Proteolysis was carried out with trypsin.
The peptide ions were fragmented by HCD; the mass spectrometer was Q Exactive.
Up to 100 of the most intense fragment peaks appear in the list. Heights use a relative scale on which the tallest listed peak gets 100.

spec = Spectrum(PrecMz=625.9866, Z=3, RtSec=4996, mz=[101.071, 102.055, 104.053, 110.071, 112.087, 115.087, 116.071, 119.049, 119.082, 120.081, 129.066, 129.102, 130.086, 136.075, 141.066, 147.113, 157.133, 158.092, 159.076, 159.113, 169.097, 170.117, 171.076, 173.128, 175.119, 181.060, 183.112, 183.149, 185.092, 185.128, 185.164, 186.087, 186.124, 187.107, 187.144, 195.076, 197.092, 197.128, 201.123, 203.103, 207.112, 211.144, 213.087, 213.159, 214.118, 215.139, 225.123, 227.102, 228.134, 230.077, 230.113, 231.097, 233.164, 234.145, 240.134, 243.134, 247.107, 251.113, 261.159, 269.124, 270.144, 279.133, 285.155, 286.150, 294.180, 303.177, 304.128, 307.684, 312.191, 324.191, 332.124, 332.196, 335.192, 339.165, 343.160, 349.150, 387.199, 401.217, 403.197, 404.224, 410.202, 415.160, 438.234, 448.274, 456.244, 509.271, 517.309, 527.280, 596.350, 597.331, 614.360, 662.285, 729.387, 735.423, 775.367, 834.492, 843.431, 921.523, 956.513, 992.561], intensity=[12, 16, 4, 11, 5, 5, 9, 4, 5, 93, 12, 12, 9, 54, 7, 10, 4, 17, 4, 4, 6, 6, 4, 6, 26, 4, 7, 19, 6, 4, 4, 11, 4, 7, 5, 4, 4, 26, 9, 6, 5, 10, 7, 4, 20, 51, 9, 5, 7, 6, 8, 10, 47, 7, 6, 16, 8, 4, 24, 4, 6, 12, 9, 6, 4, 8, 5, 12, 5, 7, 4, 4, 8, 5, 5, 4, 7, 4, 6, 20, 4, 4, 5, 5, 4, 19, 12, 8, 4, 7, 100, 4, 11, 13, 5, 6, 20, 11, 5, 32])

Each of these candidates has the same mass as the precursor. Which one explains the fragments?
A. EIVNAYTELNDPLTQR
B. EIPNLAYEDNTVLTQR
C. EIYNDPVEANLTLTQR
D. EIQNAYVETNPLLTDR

EIVNAYTELNDPLTQR, labeled A.

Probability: 99%
Assigned peaks:
175.119	y1+ +R
303.177	y2+ +Q
404.224	y3+ +T
517.309	y4+ +L
614.360	y5+ +P
307.684	y5++
729.387	y6+ +D
843.431	y7+ +N
956.513	y8+ +L
243.134	b2+ +EI
456.244	b4+ +VN
527.280	b5+ +A
158.092	y1-NH3+
286.150	y2-NH3+
387.199	y3-NH3+
596.350	y5-H2O+
597.331	y5-NH3+
225.123	b2-H2O+
324.191	b3-H2O+
438.234	b4-H2O+
509.271	b5-H2O+
102.055	a1+
215.139	a2+
285.155	internal VNA
294.180	internal PLT-H2O
312.191	internal PLT
343.160	internal LND
349.150	internal NAY
101.071	immonium Q
112.087	immonium R-NH3
136.075	immonium Y
Further peaks fit a co-eluting peptide: FLASVSTVLTSK, charge 2, m/z 626.86; its peaks: y1+ 147.113, y2+ 234.145, b2+ 261.159, b3+ 332.196, y3+ 335.192, y4+ 448.274, y7+ 735.423, y8+ 834.492, y9+ 921.523, y10+ 992.561